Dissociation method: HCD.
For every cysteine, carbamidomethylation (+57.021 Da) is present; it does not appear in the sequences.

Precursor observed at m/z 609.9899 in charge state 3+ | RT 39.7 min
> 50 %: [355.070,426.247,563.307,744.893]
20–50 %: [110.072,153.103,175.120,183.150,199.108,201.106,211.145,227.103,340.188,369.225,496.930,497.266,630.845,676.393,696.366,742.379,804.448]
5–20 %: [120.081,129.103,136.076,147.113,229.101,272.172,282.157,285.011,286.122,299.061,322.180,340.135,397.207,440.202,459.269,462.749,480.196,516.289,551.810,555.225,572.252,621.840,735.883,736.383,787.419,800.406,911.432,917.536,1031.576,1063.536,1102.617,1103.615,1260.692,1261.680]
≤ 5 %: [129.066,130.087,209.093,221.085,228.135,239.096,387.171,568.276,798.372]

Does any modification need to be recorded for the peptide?
No, none.

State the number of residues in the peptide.
The peptide is 17 residues long.

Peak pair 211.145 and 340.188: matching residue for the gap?
That is a gap of 129.043, so it matches glutamate (E) (residue mass 129.043).

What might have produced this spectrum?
{"LPEPMGTANIQLHGPPR": "almost certain"}

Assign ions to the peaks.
{"y4": 426.247, "y5": 563.307, "y14^2+": 744.893, "int PE": 227.103, "y7": 804.448, "y6": 676.393, "y3": 369.225, "y12^2+": 630.845, "int PE-CO": 199.108, "a2": 183.150, "b2": 211.145, "y14^3+ isotope": 497.266, "y14^3+": 496.930, "y13^2+": 696.366, "int PM-CO": 201.106, "y1": 175.120, "b3": 340.188, "imm(H)": 110.072, "y5^2+": 282.157, "y9": 1031.576, "y8": 917.536, "y2": 272.172, "y14-NH3^2+": 736.383, "b9": 911.432, "y10^2+": 551.810, "y12": 1260.692, "int PM": 229.101, "y10 isotope": 1103.615, "int PMG": 286.122, "y15-H2O^2+": 800.406, "y7-NH3": 787.419, "y9^2+": 516.289, "y10": 1102.617, "b3-H2O": 322.180, "y14-H2O^2+": 735.883, "int PMGTAN": 572.252, "y12-H2O^2+": 621.840, "y8^2+": 459.269, "int NI": 228.135, "int PE-H2O": 209.093, "int PMGT": 387.171, "b5": 568.276}